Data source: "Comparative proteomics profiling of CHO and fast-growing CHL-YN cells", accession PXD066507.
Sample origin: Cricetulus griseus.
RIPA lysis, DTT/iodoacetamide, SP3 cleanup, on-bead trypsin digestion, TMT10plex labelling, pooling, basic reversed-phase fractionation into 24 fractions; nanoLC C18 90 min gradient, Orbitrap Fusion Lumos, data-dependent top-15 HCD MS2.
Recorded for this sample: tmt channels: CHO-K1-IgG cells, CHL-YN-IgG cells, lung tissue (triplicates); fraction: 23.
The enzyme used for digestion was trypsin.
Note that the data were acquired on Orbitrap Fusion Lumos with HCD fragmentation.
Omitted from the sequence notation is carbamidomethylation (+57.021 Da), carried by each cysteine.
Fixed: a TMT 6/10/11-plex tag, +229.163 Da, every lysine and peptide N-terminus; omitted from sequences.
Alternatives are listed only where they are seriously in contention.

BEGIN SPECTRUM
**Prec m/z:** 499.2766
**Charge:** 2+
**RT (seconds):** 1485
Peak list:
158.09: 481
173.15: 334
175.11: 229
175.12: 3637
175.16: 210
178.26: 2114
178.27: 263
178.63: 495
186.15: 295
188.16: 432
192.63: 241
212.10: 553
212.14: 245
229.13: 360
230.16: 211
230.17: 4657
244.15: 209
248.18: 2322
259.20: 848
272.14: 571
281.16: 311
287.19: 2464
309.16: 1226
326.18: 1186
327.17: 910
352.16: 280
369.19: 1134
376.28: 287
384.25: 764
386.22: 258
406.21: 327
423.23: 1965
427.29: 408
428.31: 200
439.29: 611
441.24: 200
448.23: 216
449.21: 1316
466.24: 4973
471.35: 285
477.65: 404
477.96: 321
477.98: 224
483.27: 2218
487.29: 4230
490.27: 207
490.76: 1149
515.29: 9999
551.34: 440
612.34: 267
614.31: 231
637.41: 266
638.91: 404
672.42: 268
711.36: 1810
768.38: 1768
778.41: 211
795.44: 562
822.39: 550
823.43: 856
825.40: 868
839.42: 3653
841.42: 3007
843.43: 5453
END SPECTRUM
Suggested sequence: GPMPPNR [95%]
Modifications: only the fixed ones | Neutral mass: 996.539 Da | Stretches of unproven order: P5-N6
Explained peaks: y1-NH3 158.09; y1 175.12; internal PN 212.10; tag ion 230.17; a1 259.20; y2-NH3 272.14; b1 287.19; internal PPN 309.16; y3-NH3 369.19; b2 384.25; y3 386.22; y4-NH3 466.24; y4 483.27; a3 487.29; precursor-H2O^2+ 490.27; precursor-NH3^2+ 490.76; b3 515.29; b4 612.34; y5 614.31; y6 711.36; a6 795.44; b6 823.43